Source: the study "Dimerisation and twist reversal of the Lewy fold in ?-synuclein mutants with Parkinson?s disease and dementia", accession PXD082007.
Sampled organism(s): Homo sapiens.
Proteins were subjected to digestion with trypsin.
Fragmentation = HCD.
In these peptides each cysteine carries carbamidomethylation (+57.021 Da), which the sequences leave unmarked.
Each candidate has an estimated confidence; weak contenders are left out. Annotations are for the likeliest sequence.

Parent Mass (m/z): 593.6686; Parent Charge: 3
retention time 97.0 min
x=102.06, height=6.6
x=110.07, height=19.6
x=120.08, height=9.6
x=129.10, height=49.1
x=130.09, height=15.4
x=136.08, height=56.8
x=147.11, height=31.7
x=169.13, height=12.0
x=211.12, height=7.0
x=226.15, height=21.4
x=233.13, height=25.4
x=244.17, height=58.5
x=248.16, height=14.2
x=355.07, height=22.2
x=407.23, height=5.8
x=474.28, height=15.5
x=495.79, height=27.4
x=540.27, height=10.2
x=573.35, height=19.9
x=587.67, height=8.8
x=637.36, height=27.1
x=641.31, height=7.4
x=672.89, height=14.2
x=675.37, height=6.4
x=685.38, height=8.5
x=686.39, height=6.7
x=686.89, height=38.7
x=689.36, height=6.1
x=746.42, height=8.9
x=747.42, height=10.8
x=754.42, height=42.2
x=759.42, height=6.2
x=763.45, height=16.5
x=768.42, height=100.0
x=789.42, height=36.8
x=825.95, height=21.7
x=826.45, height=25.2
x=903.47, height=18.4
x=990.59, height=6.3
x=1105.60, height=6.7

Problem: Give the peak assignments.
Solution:
147.11,y1
244.17,y2
407.23,y3
763.45,y6
495.79,y9²⁺
1105.60,y10
474.28,b4
573.35,b5
789.42,b7
903.47,b9
637.36,b12²⁺
686.89,b13²⁺
768.42,b14²⁺
129.10,y1-H2O
130.09,y1-NH3
226.15,y2-H2O
746.42,y6-NH3
211.12,b2-NH3
759.42,b14-H2O²⁺
587.67,p-H2O³⁺
120.08,F immonium
136.08,Y immonium

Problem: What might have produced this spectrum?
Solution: ARFVVTDGGITRVYPK
Estimated confidence: 99%